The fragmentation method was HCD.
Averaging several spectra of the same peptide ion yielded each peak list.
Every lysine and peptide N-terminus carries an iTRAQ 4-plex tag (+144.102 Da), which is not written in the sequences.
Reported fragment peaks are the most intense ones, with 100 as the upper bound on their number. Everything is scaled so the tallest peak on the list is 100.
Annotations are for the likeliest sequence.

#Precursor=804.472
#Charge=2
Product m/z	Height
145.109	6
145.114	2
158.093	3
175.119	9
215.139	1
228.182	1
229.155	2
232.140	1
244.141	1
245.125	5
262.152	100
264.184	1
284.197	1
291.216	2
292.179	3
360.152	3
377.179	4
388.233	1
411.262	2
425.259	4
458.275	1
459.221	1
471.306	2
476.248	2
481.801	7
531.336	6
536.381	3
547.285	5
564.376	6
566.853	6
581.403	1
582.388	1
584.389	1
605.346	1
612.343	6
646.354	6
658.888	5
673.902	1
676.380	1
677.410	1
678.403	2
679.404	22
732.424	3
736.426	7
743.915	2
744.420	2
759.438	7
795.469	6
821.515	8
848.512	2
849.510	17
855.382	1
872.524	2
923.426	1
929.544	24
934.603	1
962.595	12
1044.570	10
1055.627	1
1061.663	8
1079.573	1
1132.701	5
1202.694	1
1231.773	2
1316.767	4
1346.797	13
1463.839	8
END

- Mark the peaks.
  145.109  cleaved tag
158.093  y1-NH3
175.119  y1
244.141  y2-H2O
245.125  y2-NH3
262.152  y2
264.184  a1
284.197  internal GII
292.179  b1
360.152  y3-NH3
377.179  y3
388.233  internal KD
459.221  y4-NH3
476.248  y4
481.801  b6++
531.336  b7++
536.381  a2
547.285  y5
564.376  b2
566.853  b8++
646.354  y6
658.888  y11++
673.902  b10++
679.404  b3
736.426  b4
759.438  y7
795.469  precursor-H2O++
821.515  a5
849.510  b5
872.524  y8
929.544  y9
934.603  a6
962.595  b6
1044.570  y10
1061.663  b7
1132.701  b8
1231.773  b9
1316.767  y11
1346.797  b10

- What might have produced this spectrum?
  #1 FKDGIIVAVDSR, 0.99

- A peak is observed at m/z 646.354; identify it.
  m/z 646.354 is labelled y6, which refers to the last 6 residues (VAVDSR), charge 1+.

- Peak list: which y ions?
  y1, y2, y3, y4, y5, y6, y7, y8, y9, y10 and y11.

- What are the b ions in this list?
  b1, b2, b3, b4, b5, b6, b7, b8, b9 and b10.